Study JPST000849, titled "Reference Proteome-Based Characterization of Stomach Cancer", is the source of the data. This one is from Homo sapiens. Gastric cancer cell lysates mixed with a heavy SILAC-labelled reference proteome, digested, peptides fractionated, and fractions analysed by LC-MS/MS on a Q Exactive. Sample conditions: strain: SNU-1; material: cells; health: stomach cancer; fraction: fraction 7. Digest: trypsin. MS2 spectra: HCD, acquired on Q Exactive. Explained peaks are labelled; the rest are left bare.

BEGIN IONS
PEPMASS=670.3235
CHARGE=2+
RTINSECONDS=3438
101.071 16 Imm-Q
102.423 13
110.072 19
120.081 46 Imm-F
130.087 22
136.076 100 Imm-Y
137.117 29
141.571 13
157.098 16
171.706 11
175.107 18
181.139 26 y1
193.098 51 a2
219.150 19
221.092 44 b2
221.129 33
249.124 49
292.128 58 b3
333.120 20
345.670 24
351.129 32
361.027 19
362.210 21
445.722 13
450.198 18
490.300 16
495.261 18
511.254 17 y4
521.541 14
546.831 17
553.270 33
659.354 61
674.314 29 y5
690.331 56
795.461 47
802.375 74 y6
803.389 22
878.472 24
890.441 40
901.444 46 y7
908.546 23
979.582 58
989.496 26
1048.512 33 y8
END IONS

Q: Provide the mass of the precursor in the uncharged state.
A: 1338.632 Da = 2 × (m/z − 1.00728).

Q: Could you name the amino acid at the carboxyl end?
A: The residue is arginine (R).

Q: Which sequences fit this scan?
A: GYAFVQYSNER(+6)
ID confidence: 99%